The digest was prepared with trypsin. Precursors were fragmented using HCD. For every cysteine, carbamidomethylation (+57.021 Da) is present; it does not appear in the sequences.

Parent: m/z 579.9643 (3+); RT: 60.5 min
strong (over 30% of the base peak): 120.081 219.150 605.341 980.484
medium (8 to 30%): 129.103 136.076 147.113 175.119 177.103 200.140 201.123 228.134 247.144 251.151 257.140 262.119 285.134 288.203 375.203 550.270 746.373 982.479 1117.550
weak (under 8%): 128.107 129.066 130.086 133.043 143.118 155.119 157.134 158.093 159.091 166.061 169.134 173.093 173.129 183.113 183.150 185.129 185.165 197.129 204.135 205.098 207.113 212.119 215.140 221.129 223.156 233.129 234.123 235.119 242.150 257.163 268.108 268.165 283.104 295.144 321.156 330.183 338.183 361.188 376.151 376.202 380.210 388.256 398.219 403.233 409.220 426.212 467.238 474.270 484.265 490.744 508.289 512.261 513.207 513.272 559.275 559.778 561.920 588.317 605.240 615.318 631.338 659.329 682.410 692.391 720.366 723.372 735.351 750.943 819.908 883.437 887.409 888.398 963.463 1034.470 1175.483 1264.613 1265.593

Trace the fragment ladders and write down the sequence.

For precursor m/z 579.9643 and charge 3+: neutral mass 1736.871 Da.

y ions, from the C-terminus, starting at water plus a proton (19.018):
y1 175.119: +156.101 = R
y2 338.183: +163.064 = Y
y3 409.220: +71.037 = A
y4 508.289: +99.069 = V
y5 605.341: +97.052 = P
y6 720.366: +115.025 = D
y7 883.437: +163.071 = Y
y8 980.484: +97.047 = P
y9 1117.550: +137.066 = H
y10 1264.613: +147.063 = F
Beyond the last y ion, up to the whole peptide (MH+): 473.27 = residues not identified by this step

b-ion ladder, read starting at the N-terminus, from a single proton (1.007):
b2 247.144: +246.137 = possibly F + V
b3 361.188: +114.044 = N
b4 474.270: +113.082 = L/I

These singly charged ions give only part of the sequence: {246.137}NLFHPYDPVAYR. L stands for leucine or isoleucine, which have the same mass.

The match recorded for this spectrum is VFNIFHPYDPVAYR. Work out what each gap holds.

VF weighs 246.137, for the gap of 246.137.
Calculated mass 1736.867 Da; observed 1736.871 Da.

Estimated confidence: 99%
Marked peaks: y1 (175.119) | y2 (338.183) | y3 (409.220) | y4 (508.289) | y5 (605.341) | y6 (720.366) | y7 (883.437) | y8 (980.484) | y8(2+) (490.744) | y9 (1117.550) | y9(2+) (559.275) | y10 (1264.613) | y12(2+) (746.373) | y13(2+) (819.908) | b2 (247.144) | b3 (361.188) | b4 (474.270) | y1-NH3 (158.093) | y2-NH3 (321.156) | y5-NH3 (588.317) | y8-NH3 (963.463) | y9-H2O(2+) (550.270) | a2 (219.150) | internal-PV-CO (169.134) | internal-PV (197.129) | internal-NI-CO (200.140) | internal-NI (228.134) | internal-FN-CO (234.123) | internal-HP (235.119) | internal-FH-CO (257.140) | internal-FN (262.119) | internal-PVA (268.165) | internal-FH (285.134) | internal-FNI (375.203) | internal-PYD (376.151) | internal-IFH (398.219) | internal-NIFH (512.261) | internal-HPYD (513.207) | imm F (120.081) | imm Y (136.076) | y9(2+) M+1 (559.778)